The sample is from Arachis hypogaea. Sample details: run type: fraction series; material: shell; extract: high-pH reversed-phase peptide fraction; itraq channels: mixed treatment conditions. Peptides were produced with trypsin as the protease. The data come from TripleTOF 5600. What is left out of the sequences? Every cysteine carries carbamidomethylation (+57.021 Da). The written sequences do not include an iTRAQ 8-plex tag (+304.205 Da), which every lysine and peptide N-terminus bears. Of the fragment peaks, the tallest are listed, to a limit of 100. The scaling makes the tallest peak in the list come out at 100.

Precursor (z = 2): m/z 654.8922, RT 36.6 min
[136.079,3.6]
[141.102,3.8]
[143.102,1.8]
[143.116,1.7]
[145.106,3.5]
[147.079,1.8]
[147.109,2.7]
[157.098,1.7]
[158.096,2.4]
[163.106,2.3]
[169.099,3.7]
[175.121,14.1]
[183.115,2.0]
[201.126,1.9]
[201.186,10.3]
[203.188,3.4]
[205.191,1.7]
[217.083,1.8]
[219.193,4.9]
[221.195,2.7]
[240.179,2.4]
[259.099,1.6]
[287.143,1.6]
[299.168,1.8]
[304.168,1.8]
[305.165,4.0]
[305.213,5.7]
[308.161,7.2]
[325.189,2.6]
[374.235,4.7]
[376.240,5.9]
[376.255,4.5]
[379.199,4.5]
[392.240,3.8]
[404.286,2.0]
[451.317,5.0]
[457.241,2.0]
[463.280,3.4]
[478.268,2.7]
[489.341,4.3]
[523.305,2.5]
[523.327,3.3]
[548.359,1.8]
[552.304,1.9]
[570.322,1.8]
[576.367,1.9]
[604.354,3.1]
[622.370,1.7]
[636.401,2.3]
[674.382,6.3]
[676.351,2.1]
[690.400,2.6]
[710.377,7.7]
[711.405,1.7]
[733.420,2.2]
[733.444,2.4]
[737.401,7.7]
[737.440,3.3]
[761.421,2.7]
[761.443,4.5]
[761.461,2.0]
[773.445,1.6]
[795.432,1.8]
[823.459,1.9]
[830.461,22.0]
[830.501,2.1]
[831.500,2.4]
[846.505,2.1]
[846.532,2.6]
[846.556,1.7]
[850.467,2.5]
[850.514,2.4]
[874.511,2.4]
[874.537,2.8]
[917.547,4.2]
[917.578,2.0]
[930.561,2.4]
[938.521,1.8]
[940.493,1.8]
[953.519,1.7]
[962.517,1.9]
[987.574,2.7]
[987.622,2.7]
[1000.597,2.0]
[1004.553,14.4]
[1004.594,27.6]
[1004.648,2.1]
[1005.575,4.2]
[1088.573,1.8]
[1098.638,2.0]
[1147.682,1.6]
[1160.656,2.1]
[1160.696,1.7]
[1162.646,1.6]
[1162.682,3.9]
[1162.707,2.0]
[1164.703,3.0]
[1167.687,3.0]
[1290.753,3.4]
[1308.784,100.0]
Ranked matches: {"SALNALLFR": "90%"}
Elemental formula: C53[13C]7H101N16[15N]O15
Calculated monoisotopic mass: 1307.7868 Da
Mass error: -13.0 ppm
Explained intensity: 12%
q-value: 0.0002
Precursor neutral mass: 1307.770 Da
Explained peaks: 175.121 [y1], 548.359 [y4], 733.444 [y6], 846.532 [y7], 917.547 [y8], 392.240 [b1], 463.280 [b2], 576.367 [b3], 690.400 [b4], 761.443 [b5], 874.537 [b6], 987.622 [b7], 305.165 [y2-NH3], 305.213 [tag ion]